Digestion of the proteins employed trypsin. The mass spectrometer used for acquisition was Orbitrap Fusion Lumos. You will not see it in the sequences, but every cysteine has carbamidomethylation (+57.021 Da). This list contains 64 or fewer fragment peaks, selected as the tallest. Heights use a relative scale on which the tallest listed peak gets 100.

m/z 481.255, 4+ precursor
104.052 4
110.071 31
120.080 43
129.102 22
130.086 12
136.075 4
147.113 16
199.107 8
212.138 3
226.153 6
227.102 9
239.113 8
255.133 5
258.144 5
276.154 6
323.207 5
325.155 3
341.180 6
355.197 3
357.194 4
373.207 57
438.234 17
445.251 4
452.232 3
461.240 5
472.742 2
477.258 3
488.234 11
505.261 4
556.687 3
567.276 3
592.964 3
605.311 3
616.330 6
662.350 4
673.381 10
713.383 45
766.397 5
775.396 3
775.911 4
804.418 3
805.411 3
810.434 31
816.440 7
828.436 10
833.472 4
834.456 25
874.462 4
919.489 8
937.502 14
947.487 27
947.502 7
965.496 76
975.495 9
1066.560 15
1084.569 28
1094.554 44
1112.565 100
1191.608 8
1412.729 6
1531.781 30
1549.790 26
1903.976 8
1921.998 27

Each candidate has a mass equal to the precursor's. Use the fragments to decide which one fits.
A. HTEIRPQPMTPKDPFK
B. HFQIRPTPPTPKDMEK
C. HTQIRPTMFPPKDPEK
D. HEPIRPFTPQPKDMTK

Answer: C
The b and y ions that match come to 5 for A, 2 for B, 15 for C and 3 for D.

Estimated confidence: 0.99
Annotated peaks:
| m/z | ion |
|---|---|
| 104.052 | M immonium |
| 110.071 | H immonium |
| 120.080 | F immonium |
| 129.102 | y1-H2O |
| 130.086 | y1-NH3 |
| 147.113 | y1 |
| 199.107 | internal PT |
| 226.153 | internal PK |
| 227.102 | internal PE |
| 239.113 | b2 |
| 258.144 | y2-H2O |
| 276.154 | y2 |
| 323.207 | internal PPK |
| 341.180 | internal PKD |
| 355.197 | y3-H2O |
| 357.194 | y6^2 |
| 373.207 | y3 |
| 438.234 | internal PPKD |
| 488.234 | y4 |
| 567.276 | internal PKDPE |
| 605.311 | b10^2 |
| 616.330 | y5 |
| 713.383 | y6 |
| 766.397 | b13-H2O^2 |
| 775.396 | b13^2 |
| 810.434 | y7 |
| 816.440 | b7-H2O |
| 834.456 | b7 |
| 937.502 | a8 |
| 947.487 | b8-H2O |
| 965.496 | b8 |
| 1084.569 | a9 |
| 1094.554 | b9-H2O |
| 1112.565 | b9 |
| 1191.608 | b10-H2O |
| 1531.781 | b13-H2O |
| 1549.790 | b13 |
| 1921.998 | prec |